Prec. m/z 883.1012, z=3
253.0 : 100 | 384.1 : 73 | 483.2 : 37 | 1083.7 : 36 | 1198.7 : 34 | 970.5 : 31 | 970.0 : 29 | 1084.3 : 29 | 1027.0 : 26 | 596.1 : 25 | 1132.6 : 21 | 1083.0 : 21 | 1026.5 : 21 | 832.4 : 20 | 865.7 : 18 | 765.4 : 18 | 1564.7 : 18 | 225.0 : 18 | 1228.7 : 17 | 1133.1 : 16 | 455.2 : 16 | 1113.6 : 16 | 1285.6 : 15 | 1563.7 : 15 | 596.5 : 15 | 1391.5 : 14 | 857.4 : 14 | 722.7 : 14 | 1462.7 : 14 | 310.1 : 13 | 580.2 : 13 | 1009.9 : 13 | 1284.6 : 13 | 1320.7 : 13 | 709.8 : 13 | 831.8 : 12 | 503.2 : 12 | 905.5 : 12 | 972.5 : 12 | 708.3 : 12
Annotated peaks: 225.0 (a2), 253.0 (b2), 310.1 (y2), 384.1 (b3), 455.2 (a4), 483.2 (b4), 596.1 (b5), 722.7 (y19^3 or y13-18^2), 832.4 (y15^2), 905.5 (y16^2), 970.0 (y17^2), 1026.5 (y18^2), 1083.0 (y19^2), 1132.6 (y20^2), 1320.7 (y11), 1391.5 (y12), 1462.7 (y13), 1563.7 (y14), 1564.7 (y14 isotope)
Suggested sequence: DHMVLLEFVTAAGITH(cam)GMDELYK, probability 30% / DHMVLLEFVTAAGITHGM(cam)DELYK, probability 20% / DHMVLLEFVTAAGITHGMDE(cam)LYK, probability 10% / DHMVLLEFVTAAGITHGMD(cam)ELYK, probability 10%
Localization is not certain.

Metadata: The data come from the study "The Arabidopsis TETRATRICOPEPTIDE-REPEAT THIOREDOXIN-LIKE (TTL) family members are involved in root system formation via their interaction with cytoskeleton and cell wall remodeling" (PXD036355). Sample: Arabidopsis thaliana. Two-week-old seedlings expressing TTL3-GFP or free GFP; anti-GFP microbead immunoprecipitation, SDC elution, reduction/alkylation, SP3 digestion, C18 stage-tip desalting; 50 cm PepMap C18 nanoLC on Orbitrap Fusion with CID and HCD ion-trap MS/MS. Recorded for this sample: material: seedlings (2-week-old); extract: anti-GFP immunoprecipitate. The peptides result from digestion with trypsin. Data acquired on Orbitrap Fusion. Fragment m/z values are accurate only to about 0.5.